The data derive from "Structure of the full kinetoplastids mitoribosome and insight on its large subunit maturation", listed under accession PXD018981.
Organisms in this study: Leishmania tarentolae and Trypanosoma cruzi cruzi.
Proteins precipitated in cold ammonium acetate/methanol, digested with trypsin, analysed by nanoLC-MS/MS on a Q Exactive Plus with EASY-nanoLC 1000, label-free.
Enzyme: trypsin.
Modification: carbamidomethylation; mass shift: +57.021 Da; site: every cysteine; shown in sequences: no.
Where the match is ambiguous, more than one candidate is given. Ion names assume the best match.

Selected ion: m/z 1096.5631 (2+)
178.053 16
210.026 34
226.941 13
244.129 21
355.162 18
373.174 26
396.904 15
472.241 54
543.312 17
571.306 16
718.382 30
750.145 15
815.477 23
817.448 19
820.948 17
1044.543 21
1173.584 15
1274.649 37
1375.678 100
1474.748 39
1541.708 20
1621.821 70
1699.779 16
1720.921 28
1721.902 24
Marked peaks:
ion	m/z
y8+	815.477
y10+ +ND	1044.543
y11+ +E	1173.584
y12+ +T	1274.649
y13+ +T	1375.678
y14+ +V	1474.748
y15+ +F	1621.821
y16+ +V	1720.921
b2+ +DK	244.129
b3+ +E	373.174
b4+ +V	472.241
b5+ +V	571.306
b6+ +F	718.382
b7+ +V	817.448
b3-H2O+	355.162
a5+	543.312
Ranked matches:
- DKEVVFVTTENDQGLASALR (99%)
Modifications: none
Error: -0.2 ppm
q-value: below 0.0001
Taxon: Leishmania tarentolae